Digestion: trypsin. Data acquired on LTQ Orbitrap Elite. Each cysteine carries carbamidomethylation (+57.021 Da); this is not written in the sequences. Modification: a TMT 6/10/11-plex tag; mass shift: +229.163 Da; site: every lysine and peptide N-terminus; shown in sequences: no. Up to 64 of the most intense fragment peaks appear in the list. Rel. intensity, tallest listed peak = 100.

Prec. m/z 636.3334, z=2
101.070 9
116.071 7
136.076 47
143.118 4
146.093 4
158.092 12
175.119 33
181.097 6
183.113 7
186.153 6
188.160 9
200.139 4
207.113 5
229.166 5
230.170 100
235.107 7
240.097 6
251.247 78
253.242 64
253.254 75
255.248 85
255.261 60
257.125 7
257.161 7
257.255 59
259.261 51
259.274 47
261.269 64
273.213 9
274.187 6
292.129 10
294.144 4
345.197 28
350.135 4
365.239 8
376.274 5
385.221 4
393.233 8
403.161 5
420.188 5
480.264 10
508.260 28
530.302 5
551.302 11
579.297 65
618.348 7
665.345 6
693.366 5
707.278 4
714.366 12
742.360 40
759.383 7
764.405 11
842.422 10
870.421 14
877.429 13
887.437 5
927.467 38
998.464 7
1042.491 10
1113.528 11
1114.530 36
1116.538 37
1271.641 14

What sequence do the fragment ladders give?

Precursor m/z 636.3334, charge 2+, neutral mass 1270.652 Da.

y series from the C-terminal end, starting value H2O + H+ (19.018):
y1 175.119: +156.101 = R
y2 274.187: +99.068 = V
y4 530.302: +256.115 = a gap consistent with Q + Q
y5 693.366: +163.064 = Y
y6 764.405: +71.039 = A
y7 927.467: +163.062 = Y
Last y ion to whole peptide (MH+): 344.19 = D with the terminal +229.16

The b series goes from the N-terminus, and its starting value is a proton (1.007):
b1 345.197: +344.190 = D with the terminal +229.16
b2 508.260: +163.063 = Y
b3 579.297: +71.037 = A
b4 742.360: +163.063 = Y
b5 870.421: +128.061 = Q
Last b ion to whole peptide (MH+, less water): 383.23 = a gap of unknown composition

The complement of y 274.187 lies 128.06 from b 870.421: Q

Peptide: DYAYQQVR | calculated mass: 1270.651 Da.

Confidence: 99%
Peak assignments:
* 230.170 = cleaved tag
* 579.297 = b3
* 136.076 = immonium Y
* 742.360 = b4
* 927.467 = y7
* 175.119 = y1
* 508.260 = b2
* 345.197 = b1
* 870.421 = b5
* 714.366 = a4
* 158.092 = y1-NH3
* 551.302 = a3
* 764.405 = y6
* 480.264 = a2
* 842.422 = a5
* 101.070 = immonium Q
* 257.161 = y2-NH3
* 274.187 = y2
* 693.366 = y5
* 530.302 = y4
* 420.188 = int YQQ
* 385.221 = y3-NH3